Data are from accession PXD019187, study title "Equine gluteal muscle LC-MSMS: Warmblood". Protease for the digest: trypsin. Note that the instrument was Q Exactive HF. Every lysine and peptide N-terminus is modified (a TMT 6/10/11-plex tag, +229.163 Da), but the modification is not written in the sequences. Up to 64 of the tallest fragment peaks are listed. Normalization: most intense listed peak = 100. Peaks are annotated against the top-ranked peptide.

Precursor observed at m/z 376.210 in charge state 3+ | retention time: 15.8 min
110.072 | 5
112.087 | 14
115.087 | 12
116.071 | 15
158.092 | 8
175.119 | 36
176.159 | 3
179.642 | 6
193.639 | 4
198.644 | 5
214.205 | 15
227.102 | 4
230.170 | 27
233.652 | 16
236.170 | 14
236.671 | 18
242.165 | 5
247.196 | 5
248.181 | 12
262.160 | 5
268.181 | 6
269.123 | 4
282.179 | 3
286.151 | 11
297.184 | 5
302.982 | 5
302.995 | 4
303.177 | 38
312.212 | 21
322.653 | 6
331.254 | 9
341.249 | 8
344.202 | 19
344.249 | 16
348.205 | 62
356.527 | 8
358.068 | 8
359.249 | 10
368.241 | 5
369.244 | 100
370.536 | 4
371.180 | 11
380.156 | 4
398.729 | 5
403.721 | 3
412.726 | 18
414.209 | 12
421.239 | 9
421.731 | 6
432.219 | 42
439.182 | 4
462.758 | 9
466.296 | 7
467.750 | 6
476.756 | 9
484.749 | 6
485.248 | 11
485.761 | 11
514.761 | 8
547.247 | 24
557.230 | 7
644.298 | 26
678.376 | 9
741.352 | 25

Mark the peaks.
175.119	y1 +R
303.177	y2 +Q
432.219	y3 +E
547.247	y4 +D
644.298	y5 +P
322.653	y5^2
741.352	y6 +P
371.180	y6^2
193.639	b1^2 +R
242.165	b2^2 +P
348.205	b4^2 +PD
412.726	b5^2 +E
476.756	b6^2 +Q
158.092	y1-NH3
286.151	y2-NH3
414.209	y3-H2O
466.296	b2-NH3
233.652	b2-NH3^2
282.179	b3-NH3^2
678.376	b4-NH3
403.721	b5-H2O^2
467.750	b6-H2O^2
370.536	prec-NH3^3
439.182	PPDE internal
112.087	Imm-R-NH3
230.170	tag ion

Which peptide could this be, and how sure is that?
RPPDEQR
Certainty: very high

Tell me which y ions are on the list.
y1, y2, y3, y4, y5 and y6.

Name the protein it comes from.
Elongin-B (ELOB, A0A3Q2HMR3), residues 37 to 43.

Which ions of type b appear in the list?
b1, b2, b4, b5 and b6.

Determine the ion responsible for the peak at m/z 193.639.
The ion b1^2 gives the peak at m/z 193.639; it corresponds to the first residue (R), charge 2+.